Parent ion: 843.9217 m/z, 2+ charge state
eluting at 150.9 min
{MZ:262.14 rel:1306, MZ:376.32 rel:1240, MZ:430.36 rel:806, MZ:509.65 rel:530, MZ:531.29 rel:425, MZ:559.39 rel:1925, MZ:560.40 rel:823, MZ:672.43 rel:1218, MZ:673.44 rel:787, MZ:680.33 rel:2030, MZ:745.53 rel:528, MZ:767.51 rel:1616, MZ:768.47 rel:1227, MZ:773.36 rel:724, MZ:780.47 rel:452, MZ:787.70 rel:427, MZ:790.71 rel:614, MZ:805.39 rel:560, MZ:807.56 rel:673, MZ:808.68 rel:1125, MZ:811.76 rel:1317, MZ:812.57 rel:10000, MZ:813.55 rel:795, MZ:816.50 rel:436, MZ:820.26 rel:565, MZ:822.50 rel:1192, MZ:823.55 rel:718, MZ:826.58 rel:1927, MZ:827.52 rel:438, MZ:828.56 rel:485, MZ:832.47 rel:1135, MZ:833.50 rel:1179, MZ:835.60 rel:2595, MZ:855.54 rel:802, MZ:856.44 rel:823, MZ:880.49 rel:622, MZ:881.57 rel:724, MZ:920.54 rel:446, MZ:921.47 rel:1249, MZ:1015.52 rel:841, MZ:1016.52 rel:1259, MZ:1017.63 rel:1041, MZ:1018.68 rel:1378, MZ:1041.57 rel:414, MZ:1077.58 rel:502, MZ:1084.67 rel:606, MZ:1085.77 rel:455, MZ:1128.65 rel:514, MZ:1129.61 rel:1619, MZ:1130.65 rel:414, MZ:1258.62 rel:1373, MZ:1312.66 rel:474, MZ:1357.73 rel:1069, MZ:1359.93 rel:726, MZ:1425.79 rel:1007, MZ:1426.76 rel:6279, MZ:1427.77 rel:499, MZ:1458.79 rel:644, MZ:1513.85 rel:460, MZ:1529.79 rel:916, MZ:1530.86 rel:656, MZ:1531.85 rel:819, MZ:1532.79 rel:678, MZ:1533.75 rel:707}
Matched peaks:
| m/z | ion |
|---|---|
| 262.14 | y2+ |
| 430.36 | b2+ |
| 531.29 | a3+ |
| 559.39 | b3+ |
| 560.40 | b3+ 13C |
| 672.43 | b4+ |
| 832.47 | b5+ |
| 855.54 | y7+ |
| 1015.52 | y8+ |
| 1128.65 | y9+ |
| 1425.79 | b10+ |
Candidate: [+229.1629]-TVEIC[+57.0215]PFSFDSR, probability 0.90
PTMs: a TMT 6/10/11-plex tag on the N-terminus and carbamidomethylation on C5
Molecular formula: C72[13C]4H116N17[15N]O23S
Theoretical neutral mass: 1685.8286 Da
Error: +0.1 ppm
Explained intensity: 15%
Taxon: Homo sapiens

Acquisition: The sample was taken from Homo sapiens. Experimental condition: run type: fraction series; strain: Jurkat; material: cells; health: T-cell acute lymphoblastic leukemia cell line; time: 4 hours; tmt channels: vehicle (DMSO) x3, ALV1 1 µM, ALV2 1 µM; fraction: 13. Proteins were subjected to digestion with trypsin. Instrument: Orbitrap Fusion Lumos; fragmentation: CID. Fragments were measured at unit resolution, so match them within 0.5 m/z.